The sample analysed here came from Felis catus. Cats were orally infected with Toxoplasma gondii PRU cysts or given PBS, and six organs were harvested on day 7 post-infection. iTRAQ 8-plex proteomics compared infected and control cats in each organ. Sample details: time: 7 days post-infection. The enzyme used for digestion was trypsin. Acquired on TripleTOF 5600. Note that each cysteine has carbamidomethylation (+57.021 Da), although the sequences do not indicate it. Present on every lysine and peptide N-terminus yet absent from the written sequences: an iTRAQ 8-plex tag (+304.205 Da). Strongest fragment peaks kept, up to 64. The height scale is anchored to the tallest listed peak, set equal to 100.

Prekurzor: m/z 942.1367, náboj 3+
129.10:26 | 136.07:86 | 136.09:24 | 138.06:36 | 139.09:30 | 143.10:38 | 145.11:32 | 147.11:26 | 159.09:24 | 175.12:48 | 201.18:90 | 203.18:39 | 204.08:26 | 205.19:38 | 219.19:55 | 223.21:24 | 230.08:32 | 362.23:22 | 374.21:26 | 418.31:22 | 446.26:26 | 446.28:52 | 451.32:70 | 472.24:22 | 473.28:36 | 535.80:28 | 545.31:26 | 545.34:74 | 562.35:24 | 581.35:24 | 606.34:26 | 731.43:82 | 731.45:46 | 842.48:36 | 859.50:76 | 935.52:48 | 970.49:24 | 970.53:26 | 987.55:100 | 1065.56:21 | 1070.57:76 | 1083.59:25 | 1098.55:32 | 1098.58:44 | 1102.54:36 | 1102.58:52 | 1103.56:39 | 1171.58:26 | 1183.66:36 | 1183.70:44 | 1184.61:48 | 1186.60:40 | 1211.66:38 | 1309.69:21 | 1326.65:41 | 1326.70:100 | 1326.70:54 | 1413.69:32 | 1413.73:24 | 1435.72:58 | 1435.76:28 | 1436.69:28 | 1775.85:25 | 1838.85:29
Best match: TRPEFYLNSYM[Oxidation]DQQSVVSAIR (0.90)
Mods: oxidation on M11; Chemical formula: C117[13C]7H194N33[15N]O39S; Monoisotopic mass: 2823.4168 Da; Mass error: -10.1 ppm; Protein's organism: Felis catus; Precursor neutral mass: 2823.388 Da
Assigned peaks: imm Y (136.07), y1 (175.12), y5 (545.34), b7 2+ (606.34), y7 (731.45), y8-NH3 (842.48), y8 (859.50), b5 (935.52), y9-NH3 (970.53), y9 (987.55), b6 (1098.58), y10 (1102.58), b7 (1211.66), y13-CH4SO (1435.72)